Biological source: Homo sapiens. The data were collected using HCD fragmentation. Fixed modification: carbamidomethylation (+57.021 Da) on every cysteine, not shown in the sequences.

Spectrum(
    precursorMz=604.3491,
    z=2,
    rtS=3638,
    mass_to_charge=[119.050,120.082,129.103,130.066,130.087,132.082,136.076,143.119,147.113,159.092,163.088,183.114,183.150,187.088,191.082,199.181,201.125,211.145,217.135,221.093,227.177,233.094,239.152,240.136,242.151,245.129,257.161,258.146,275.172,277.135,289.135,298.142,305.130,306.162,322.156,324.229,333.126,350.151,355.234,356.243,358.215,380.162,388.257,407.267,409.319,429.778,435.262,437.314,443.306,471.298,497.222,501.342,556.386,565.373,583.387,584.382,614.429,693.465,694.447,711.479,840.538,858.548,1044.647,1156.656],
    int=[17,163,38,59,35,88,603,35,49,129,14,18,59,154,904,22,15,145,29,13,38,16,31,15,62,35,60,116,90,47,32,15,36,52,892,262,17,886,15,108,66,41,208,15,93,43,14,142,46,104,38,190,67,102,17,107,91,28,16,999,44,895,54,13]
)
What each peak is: 120.082 = imm F, 129.103 = y(1)-18, 130.087 = y(1)-17, 136.076 = imm Y, 147.113 = y(1), 159.092 = imm W, 183.150 = int. PL-28, 199.181 = int. LL-28, 211.145 = int. PL, 217.135 = int. FP-28, 227.177 = int. LL, 242.151 = int. LQ, 245.129 = int. FP, 257.161 = y(2)-18, 258.146 = y(2)-17, 275.172 = y(2), 322.156 = a(2), 324.229 = int. PLL, 350.151 = b(2), 355.234 = int. LLQ, 356.243 = y(6)^2, 358.215 = int. FPL, 388.257 = y(3), 429.778 = y(7)^2, 437.314 = int. PLLL, 471.298 = int. FPLL, 497.222 = b(3), 501.342 = y(4), 565.373 = int. PLLLQ, 614.429 = y(5), 694.447 = y(6)-17, 711.479 = y(6), 858.548 = y(7)
Peptide matches:
1) YWFPLLLQK 0.99
Modified residues: none; Formula: C63H90N12O12; Mass error: +2.9 ppm; Source protein: Oxidized purine nucleoside triphosphate hydrolase (NUDT1, P36639); Position in protein: 122-130; Organism: Homo sapiens; Precursor neutral mass: 1206.684 Da